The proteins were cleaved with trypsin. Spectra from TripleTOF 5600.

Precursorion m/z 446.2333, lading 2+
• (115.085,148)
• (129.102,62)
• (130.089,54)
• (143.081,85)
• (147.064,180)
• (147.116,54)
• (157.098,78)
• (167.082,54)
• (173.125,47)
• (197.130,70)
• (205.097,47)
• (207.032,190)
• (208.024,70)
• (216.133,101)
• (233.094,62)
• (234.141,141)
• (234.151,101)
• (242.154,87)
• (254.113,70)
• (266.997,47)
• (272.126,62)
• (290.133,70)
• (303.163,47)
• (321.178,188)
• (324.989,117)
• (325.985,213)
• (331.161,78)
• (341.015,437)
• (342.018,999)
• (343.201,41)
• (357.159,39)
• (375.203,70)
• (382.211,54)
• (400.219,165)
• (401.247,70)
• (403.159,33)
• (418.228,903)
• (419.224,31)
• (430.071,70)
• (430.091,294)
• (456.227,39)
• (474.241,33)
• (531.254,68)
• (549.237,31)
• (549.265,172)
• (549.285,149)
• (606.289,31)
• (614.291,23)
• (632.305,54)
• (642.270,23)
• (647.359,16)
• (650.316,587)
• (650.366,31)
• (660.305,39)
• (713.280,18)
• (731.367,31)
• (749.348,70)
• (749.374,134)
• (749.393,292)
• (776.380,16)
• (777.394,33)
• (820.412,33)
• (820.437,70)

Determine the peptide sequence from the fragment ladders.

The precursor at m/z 446.2333, charge 2+, has a neutral mass of 890.452 Da.

Here is the y series, read from the C-terminus and starting from water plus a proton (19.018):
y2 234.141: +215.123 = tentatively K + S, order unknown
y3 321.178: +87.037 = S
y4 418.228: +97.050 = P
y5 549.265: +131.037 = M
y6 650.316: +101.051 = T
y7 749.393: +99.077 = V
y8 820.412: +71.019 = A
Step from the last y ion to MH+: 71.05 = A

From a start of one proton (1.007), the b ions read from the N-terminal end:
b2 143.081: +142.074 = tentatively A + A
b3 242.154: +99.073 = V
b4 343.201: +101.047 = T
b5 474.241: +131.040 = M

Sequence with mass gaps: AAVTMPS(215.123 Da).

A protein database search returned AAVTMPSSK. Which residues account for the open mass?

- SK: calculated 215.127, observed 215.123
Whole peptide: calculated 890.453 Da, measured 890.452.

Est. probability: 0.99
Peak assignments: y2 234.141, y3 321.178, y4 418.228, y5 549.265, y6 650.316, y7 749.393, y7++ 375.203, y8 820.412, b2 143.081, b3 242.154, b4 343.201, b5 474.241, y1-H2O 129.102, y1-NH3 130.089, y2-H2O 216.133, y3-H2O 303.163, y4-H2O 400.219, y5-H2O 531.254, y6-H2O 632.305, y7-H2O 731.367, b5-H2O 456.227, a2 115.085, internal TM 233.094, internal PSS-H2O 254.113, internal PSS 272.126